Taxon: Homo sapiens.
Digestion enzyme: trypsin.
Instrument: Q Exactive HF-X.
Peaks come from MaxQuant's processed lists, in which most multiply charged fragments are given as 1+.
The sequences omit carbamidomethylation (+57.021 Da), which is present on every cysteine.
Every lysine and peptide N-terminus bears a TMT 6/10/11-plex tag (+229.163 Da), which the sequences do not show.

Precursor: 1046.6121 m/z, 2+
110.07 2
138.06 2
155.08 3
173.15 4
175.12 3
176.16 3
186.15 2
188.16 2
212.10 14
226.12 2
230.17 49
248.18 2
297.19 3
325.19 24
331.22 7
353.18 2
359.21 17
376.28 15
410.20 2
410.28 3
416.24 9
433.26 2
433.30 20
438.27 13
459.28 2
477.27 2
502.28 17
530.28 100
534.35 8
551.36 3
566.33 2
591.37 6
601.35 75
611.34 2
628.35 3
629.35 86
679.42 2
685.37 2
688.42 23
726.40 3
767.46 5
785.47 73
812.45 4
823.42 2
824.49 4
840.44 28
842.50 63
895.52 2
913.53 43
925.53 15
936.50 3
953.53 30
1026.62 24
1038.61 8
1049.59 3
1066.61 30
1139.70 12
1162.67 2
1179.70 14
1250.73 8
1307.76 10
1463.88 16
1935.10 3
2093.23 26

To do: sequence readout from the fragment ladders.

The precursor's neutral mass is 2091.210 Da, given m/z 1046.6121 and charge 2+.

y ladder (C-terminus first), start = water + proton (19.018):
y1 376.28: +357.26 = K(+229.16)
y2 433.30: +57.02 = G
y3 534.35: +101.05 = T
y4 591.37: +57.02 = G
y5 688.42: +97.05 = P
y6 785.47: +97.05 = P
y7 842.50: +57.03 = G
y8 913.53: +71.03 = A
y9 1026.62: +113.09 = L/I
y10 1139.70: +113.08 = L/I
y(n) 1463.88: +324.18 = a gap (residues unknown)
Step from the final y ion to the whole peptide (MH+): 628.34 = a gap (residues unknown)

b series from the N-terminal end, starting value H+ (1.007):
b1 359.21: +358.20 = E with the terminal +229.16
b2 416.24: +57.03 = G
b3 530.28: +114.04 = N
b4 629.35: +99.07 = V
b5 726.40: +97.05 = P
b6 840.44: +114.04 = N
b7 953.53: +113.09 = L/I
b8 1066.61: +113.08 = L/I
b9 1179.70: +113.09 = L/I
b10 1250.73: +71.03 = A
b11 1307.76: +57.03 = G

matched_peptide = EGNVPNIIIAGPPGTGK; calculated_mass = 2091.209 Da. Note that the steps do not separate L from I.

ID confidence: 99%
Peak annotations:
ion	m/z
y1	376.28
y2	433.30
y3	534.35
y4	591.37
y5	688.42
y6	785.47
y7	842.50
y8	913.53
y9	1026.62
y10	1139.70
y13	1463.88
b1	359.21
b2	416.24
b3	530.28
b4	629.35
b5	726.40
b6	840.44
b7	953.53
b8	1066.61
b9	1179.70
b10	1250.73
b11	1307.76
y6-H2O	767.46
y7-H2O	824.49
y8-H2O	895.52
b4-H2O	611.34
b6-NH3	823.42
b7-NH3	936.50
b8-NH3	1049.59
b9-NH3	1162.67
a1	331.22
a3	502.28
a4	601.35
a6	812.45
a7	925.53
a8	1038.61
internal GP	155.08
internal PN	212.10
internal AGP	226.12
internal PNI	325.19
internal PPGT	353.18
internal PPGTG	410.20
internal PNII	438.27
internal PNIII	551.36
intact tag	230.17